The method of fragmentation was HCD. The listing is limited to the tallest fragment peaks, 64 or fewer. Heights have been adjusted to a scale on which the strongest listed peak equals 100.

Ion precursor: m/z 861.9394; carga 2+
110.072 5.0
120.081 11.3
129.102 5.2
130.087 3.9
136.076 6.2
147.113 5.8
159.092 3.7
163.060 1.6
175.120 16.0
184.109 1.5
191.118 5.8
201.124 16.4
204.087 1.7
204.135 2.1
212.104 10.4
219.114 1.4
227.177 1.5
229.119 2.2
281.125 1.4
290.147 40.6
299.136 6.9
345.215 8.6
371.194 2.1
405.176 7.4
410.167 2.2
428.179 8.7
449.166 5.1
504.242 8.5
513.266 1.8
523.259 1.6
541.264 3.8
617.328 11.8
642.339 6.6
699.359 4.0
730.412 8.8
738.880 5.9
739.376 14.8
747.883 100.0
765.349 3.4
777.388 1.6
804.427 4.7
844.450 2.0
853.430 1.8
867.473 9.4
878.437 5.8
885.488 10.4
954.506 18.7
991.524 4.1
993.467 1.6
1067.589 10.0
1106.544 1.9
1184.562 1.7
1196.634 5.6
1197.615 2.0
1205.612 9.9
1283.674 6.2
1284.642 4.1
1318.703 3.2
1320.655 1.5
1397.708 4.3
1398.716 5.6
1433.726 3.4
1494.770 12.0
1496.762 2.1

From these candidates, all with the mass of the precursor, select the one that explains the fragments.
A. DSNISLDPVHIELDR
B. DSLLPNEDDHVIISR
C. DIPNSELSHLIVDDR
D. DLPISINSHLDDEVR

Pick C, DIPNSELSHLIVDDR. Ion matches (b and y): 5 for A, 3 for B, 22 for C and 10 for D.

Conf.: 99%
Peak assignments: 747.883 y13++, 290.147 y2, 954.506 y8, 201.124 a2, 175.120 y1, 739.376 y13-NH3++, 1494.770 y13, 617.328 y5, 212.104 internal-PN, 1067.589 y9, 867.473 y7, 730.412 y6, 428.179 internal-PNSE, 504.242 y4, 405.176 y3, 299.136 internal-PNS, 642.339 y11++, 1283.674 y11, 738.880 y13-H2O++, 1398.716 y12 M+1, 1196.634 y10, 110.072 imm(H), 804.427 y14++, 1397.708 y12, 699.359 y12++, 541.264 internal-PNSEL, 1433.726 b13, 1318.703 b12, 229.119 b2, 1106.544 b10, 853.430 precursor-NH3++, 993.467 b9, 227.177 internal-LI, 184.109 internal-PN-CO, 281.125 internal-PNS-H2O